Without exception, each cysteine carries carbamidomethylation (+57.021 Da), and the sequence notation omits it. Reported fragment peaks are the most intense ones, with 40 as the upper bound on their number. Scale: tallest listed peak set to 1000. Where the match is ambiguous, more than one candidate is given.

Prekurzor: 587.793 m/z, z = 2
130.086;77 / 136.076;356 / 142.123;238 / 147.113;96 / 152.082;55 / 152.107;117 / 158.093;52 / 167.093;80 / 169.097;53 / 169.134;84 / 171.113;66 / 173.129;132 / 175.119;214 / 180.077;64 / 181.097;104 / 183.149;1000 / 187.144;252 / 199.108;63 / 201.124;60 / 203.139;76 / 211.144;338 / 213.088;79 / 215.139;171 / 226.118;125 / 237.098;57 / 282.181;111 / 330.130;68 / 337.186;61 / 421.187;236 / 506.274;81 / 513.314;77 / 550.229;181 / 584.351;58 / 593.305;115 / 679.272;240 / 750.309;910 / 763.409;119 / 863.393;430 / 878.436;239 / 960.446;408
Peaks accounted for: 421.187 y3 +MRD, 550.229 y4 +E, 679.272 y5 +E, 750.309 y6 +A, 863.393 y7 +L, 960.446 y8 +P, 215.139 b2 +LT, 187.144 a2, 282.181 int(PLA), 330.130 int(AEE)
Candidate: LTPLAEEMRD (almost certain)
Theoretical neutral mass: 1173.5700 Da
Backbone bonds with an ion: 6 of 9
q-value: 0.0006
Protein's organism: Equus caballus
Precursor neutral mass: 1173.571 Da
Specificity: one end was not made by the enzyme
Stretches of unproven order: L1-T2, M8-D10

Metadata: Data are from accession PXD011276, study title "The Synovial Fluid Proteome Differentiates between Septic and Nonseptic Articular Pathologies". Biological source: Equus caballus. Proteins were proteolysed with trypsin. Instrument | Q Exactive.